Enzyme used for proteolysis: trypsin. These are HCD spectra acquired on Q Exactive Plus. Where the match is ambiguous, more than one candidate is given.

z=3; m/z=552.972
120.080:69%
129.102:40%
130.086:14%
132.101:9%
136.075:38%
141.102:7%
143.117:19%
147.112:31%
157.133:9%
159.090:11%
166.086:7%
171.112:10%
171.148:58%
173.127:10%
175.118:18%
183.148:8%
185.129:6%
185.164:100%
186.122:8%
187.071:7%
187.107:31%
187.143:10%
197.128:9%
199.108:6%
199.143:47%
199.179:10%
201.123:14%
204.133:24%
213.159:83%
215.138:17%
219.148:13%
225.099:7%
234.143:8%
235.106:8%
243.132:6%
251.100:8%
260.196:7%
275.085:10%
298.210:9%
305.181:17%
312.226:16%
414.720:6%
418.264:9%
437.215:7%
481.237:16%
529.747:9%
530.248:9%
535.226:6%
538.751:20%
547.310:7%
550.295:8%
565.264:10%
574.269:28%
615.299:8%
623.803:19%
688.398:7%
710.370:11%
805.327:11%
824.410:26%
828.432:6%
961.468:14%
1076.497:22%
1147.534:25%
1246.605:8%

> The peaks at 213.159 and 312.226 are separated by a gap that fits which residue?
The two peaks differ by 99.067; this matches valine (V), residue mass 99.068.

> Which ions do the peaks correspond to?
185.164	a2
213.159	b2
171.148	internal-VV-CO
199.143	internal-VV
129.102	y1-H2O
136.075	immonium Y
147.112	y1
187.107	y2-NH3
574.269	y10++
824.410	y7
1147.534	y10
204.133	y2
1076.497	y9
538.751	y9++
143.117	internal-VA-CO
623.803	y11++
215.138	internal-LT
305.181	y3
481.237	y8++
312.226	b3
961.468	y8
130.086	y1-NH3
201.123	y4-NH3++
710.370	y6
565.264	y10-H2O++
171.112	internal-VA
187.143	internal-LT-CO
530.248	y9-H2O++ M+1
298.210	internal-VVV
529.747	y9-H2O++
418.264	y4
197.128	internal-LT-H2O
186.122	y2-H2O
1246.605	y11
187.071	internal-AN(deam)
547.310	y5
243.132	internal-EL

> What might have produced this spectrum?
VLVVVAN(deam)HNYELTGK, 99%